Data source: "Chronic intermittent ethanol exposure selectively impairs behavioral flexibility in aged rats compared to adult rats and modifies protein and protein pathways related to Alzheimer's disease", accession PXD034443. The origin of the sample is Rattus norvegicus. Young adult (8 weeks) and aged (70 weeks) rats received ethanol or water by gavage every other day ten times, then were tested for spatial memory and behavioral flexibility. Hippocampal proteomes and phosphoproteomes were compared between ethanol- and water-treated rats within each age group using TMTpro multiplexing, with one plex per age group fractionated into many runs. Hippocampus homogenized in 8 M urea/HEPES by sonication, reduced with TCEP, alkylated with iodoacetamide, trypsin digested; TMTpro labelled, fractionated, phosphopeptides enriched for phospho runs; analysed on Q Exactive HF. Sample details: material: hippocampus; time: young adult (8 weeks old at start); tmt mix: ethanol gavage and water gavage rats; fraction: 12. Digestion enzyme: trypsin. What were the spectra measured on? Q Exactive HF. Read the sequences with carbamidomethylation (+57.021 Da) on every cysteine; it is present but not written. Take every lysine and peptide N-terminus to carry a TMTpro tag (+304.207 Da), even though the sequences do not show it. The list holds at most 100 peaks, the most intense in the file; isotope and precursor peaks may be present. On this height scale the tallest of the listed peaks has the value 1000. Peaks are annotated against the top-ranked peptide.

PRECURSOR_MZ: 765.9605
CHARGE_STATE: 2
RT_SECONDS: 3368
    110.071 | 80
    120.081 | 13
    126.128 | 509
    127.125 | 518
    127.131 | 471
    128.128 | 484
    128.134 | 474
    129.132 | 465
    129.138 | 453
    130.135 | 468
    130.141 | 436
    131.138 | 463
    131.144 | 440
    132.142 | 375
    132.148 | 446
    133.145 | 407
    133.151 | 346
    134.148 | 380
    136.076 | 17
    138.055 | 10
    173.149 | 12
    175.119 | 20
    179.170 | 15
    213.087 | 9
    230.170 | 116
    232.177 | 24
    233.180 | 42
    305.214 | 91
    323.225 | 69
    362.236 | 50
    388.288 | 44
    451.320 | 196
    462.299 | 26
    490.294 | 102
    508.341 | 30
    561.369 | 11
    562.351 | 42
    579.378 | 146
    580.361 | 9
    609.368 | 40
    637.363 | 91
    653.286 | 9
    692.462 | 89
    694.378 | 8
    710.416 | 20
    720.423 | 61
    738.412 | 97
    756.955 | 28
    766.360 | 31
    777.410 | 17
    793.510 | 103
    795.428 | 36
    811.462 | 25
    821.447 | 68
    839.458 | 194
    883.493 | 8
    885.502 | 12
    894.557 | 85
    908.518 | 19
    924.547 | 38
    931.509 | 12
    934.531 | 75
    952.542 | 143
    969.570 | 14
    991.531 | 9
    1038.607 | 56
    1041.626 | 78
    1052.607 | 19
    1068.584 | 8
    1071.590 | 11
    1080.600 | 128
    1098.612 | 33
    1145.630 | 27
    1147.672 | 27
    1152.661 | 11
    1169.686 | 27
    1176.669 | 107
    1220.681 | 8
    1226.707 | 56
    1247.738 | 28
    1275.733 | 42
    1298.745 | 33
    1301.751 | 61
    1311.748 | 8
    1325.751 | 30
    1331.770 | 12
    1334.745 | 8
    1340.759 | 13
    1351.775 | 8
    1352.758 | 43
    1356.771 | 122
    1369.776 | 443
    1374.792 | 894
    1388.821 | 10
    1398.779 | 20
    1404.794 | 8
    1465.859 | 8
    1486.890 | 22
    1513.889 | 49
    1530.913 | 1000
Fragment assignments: 1530.91 precursor, 127.13 tag reporter, 126.13 tag reporter, 128.13 tag reporter, 128.13 tag reporter, 127.13 tag reporter, 130.14 tag reporter, 129.13 tag reporter, 131.14 tag reporter, 129.14 tag reporter, 132.15 tag reporter, 131.14 tag reporter, 130.14 tag reporter, 133.15 tag reporter, 134.15 tag reporter, 132.14 tag reporter, 133.15 tag reporter, 451.32 y1, 839.46 b5, 579.38 y2, 952.54 b6, 1080.60 b7, 793.51 y4, 490.29 b2, 738.41 b4, 637.36 b3, 305.21 whole tag, 692.46 y3, 894.56 y5, 1041.63 y6, 934.53 b6-H2O, 821.45 b5-H2O, 362.24 b1, 562.35 y2-NH3, 609.37 a3, 924.55 a6, 756.96 precursor-H2O^2, 1169.69 y7, 462.30 a2, 811.46 a5, 710.42 a4, 1052.61 a7, 120.08 imm F, 561.37 y2-H2O, 1152.66 y7-NH3
Top candidate: GQFTTIQK
Estimated probability: 0.99
Calculated monoisotopic mass: 1529.9063 Da
Organism: Rattus norvegicus
Stretches of unproven order: none